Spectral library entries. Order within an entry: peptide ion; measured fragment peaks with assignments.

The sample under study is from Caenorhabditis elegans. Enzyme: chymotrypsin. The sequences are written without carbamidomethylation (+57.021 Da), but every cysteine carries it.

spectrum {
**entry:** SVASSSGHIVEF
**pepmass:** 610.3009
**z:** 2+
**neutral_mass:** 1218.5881
m/e | rel. int. | assignment
114.091 | 41 | 
120.080 | 133 | immonium F
129.102 | 100 | 
131.081 | 20 | internal AS-CO
136.076 | 30 | 
143.118 | 14 | internal VA-CO
147.925 | 18 | 
159.077 | 28 | internal AS
159.113 | 1000 | a2
166.086 | 186 | y1
169.097 | 17 | b2-H2O
171.113 | 16 | internal VA
182.081 | 14 | 
185.165 | 15 | 
187.108 | 462 | b2
188.071 | 28 | 
195.088 | 30 | internal GH
197.129 | 17 | 
197.165 | 17 | 
199.108 | 14 | 
201.124 | 38 | internal VE-CO
205.097 | 24 | 
210.026 | 15 | 
215.140 | 17 | 
217.082 | 13 | 
223.155 | 18 | internal HI-CO
228.135 | 13 | 
229.119 | 44 | internal VE
231.113 | 75 | 
240.134 | 22 | b3-H2O
251.151 | 31 | internal HI
256.130 | 28 | 
258.145 | 68 | b3
259.108 | 18 | 
268.166 | 48 | 
277.119 | 178 | y2-H2O
282.120 | 55 | internal SGH
282.181 | 24 | 
294.182 | 25 | 
295.129 | 18 | y2
307.213 | 14 | 
308.172 | 37 | internal GHI
327.166 | 15 | b4-H2O
341.158 | 28 | 
341.218 | 17 | 
350.219 | 14 | internal HIV
367.209 | 17 | 
369.152 | 53 | internal SSGH
369.214 | 43 | 
393.176 | 25 | 
395.205 | 43 | internal SGHI
407.242 | 13 | internal GHIV
427.256 | 50 | 
428.190 | 54 | 
438.172 | 20 | 
446.274 | 14 | 
454.241 | 27 | 
456.185 | 108 | 
481.214 | 14 | 
482.236 | 61 | 
494.274 | 23 | 
499.228 | 119 | 
509.210 | 25 | 
527.222 | 220 | 
536.284 | 16 | 
541.274 | 35 | 
551.260 | 15 | 
569.269 | 114 | 
581.304 | 42 | 
582.398 | 55 | 
592.386 | 19 | 
594.300 | 18 | 
604.284 | 15 | 
612.312 | 105 | 
622.295 | 35 | 
626.288 | 17 | 
640.306 | 201 | 
644.341 | 32 | y5
668.337 | 50 | 
685.328 | 70 | a8
695.313 | 16 | b8-H2O
701.369 | 14 | y6
710.344 | 23 | 
711.373 | 14 | 
713.323 | 83 | b8
721.362 | 15 | 
739.374 | 136 | 
759.478 | 50 | 
797.384 | 30 | 
826.407 | 42 | b9
840.421 | 16 | 
850.404 | 17 | 
854.420 | 14 | 
868.417 | 80 | 
875.424 | 23 | y8
925.476 | 31 | b10
944.447 | 15 | y9-H2O
962.459 | 35 | y9
1016.497 | 17 | 
1033.496 | 68 | y10
}
How sure: high, 99%

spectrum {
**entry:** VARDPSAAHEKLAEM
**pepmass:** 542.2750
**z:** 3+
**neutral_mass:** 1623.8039
m/e | rel. int. | assignment
147.113 | 145 | 
150.058 | 478 | y1
167.081 | 122 | 
173.092 | 105 | 
199.180 | 77 | 
200.139 | 81 | 
201.087 | 92 | 
209.103 | 65 | 
211.119 | 144 | 
213.087 | 116 | 
218.150 | 261 | 
221.624 | 63 | b4++
226.118 | 55 | 
226.155 | 202 | 
228.145 | 85 | 
240.134 | 145 | 
243.079 | 57 | 
246.127 | 208 | 
249.098 | 66 | 
258.109 | 86 | 
261.090 | 362 | y2-H2O
267.109 | 106 | 
285.155 | 64 | 
291.156 | 81 | 
305.705 | 60 | 
316.209 | 66 | 
327.214 | 59 | b3
329.182 | 120 | 
345.225 | 59 | 
370.256 | 93 | 
371.230 | 102 | internal EKL
395.205 | 64 | internal HEK
398.204 | 55 | 
411.283 | 88 | 
427.277 | 91 | 
440.298 | 95 | 
442.241 | 723 | b4
444.304 | 79 | 
466.241 | 76 | internal AHEK
470.320 | 355 | 
472.277 | 61 | 
490.278 | 75 | 
497.320 | 272 | 
514.310 | 58 | 
524.295 | 198 | 
525.278 | 127 | 
531.289 | 65 | 
533.822 | 64 | 
534.315 | 170 | 
549.282 | 57 | 
579.326 | 86 | 
582.410 | 153 | 
591.317 | 78 | y5
592.295 | 63 | y11++
593.269 | 56 | internal PSAAHE
608.316 | 221 | b6-H2O
610.405 | 383 | 
613.277 | 123 | 
626.326 | 218 | b6
627.238 | 65 | 
645.335 | 117 | 
669.369 | 171 | a7
697.364 | 430 | b7
708.368 | 95 | 
710.469 | 95 | 
720.359 | 98 | y6
727.410 | 239 | 
738.464 | 442 | 
740.407 | 366 | a8
768.400 | 1000 | b8
774.375 | 150 | 
809.428 | 257 | 
816.437 | 86 | 
839.511 | 327 | 
850.476 | 69 | 
855.470 | 334 | 
857.420 | 182 | y7
867.507 | 625 | 
877.465 | 250 | a9
887.460 | 136 | 
905.463 | 509 | b9
910.547 | 124 | 
938.543 | 278 | 
956.555 | 62 | 
983.563 | 61 | 
986.529 | 62 | 
1006.511 | 120 | a10
1034.505 | 735 | b10
1051.527 | 137 | 
1162.598 | 338 | b11
1233.637 | 58 | 
1247.686 | 82 | a12
1257.673 | 564 | b12-H2O
1273.629 | 320 | 
1275.680 | 302 | b12
1346.720 | 281 | b13
1386.719 | 70 | 
1447.766 | 97 | a14
1475.764 | 173 | b14
1530.807 | 58 | 
}
How sure: high, 99%